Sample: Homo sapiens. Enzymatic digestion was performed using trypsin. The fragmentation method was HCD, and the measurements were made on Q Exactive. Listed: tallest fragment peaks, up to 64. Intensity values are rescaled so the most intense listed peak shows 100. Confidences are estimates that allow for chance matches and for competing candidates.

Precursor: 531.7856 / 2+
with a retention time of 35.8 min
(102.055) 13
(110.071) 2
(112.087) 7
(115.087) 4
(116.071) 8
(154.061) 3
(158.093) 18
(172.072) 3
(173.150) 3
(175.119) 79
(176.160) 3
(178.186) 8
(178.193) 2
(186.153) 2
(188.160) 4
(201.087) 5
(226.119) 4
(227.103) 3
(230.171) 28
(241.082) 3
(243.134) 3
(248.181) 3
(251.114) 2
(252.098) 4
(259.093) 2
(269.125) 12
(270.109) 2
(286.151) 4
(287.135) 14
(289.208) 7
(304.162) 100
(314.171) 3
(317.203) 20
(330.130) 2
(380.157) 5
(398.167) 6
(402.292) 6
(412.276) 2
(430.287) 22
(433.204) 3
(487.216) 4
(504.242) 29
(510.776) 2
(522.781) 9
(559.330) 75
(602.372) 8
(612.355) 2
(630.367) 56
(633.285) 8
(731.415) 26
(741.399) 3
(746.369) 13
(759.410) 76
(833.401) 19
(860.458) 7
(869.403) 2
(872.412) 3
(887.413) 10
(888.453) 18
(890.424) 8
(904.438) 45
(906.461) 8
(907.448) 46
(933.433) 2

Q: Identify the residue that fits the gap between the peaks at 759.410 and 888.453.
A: The gap equals 129.043 and corresponds to glutamate (E), which has a residue mass of 129.043.

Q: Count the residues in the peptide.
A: The peptide has 7 residues.

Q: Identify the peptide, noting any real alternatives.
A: [TMT6plex]-SLEAEER (confidence 99%)

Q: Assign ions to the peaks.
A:
102.055 imm. E
112.087 imm. R-17
158.093 y1-17
175.119 y1
201.087 int. EA
230.171 intact tag
241.082 int. EE-18
243.134 int. LE
259.093 int. EE
286.151 y2-18
287.135 y2-17
289.208 a1
304.162 y2
314.171 int. LEA
317.203 b1
330.130 int. EAE
402.292 a2
412.276 b2-18
430.287 b2
433.204 y3
487.216 y4-17
504.242 y4
522.781 precursor-18(2+)
559.330 b3
602.372 a4
612.355 b4-18
630.367 b4
633.285 y5
731.415 a5
741.399 b5-18
746.369 y6
759.410 b5
860.458 a6
888.453 b6

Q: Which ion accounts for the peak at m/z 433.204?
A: The signal at m/z 433.204 is annotated y3: the last 3 residues (EER), charge 1+.

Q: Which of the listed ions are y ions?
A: y1, y2, y3, y4, y5 and y6.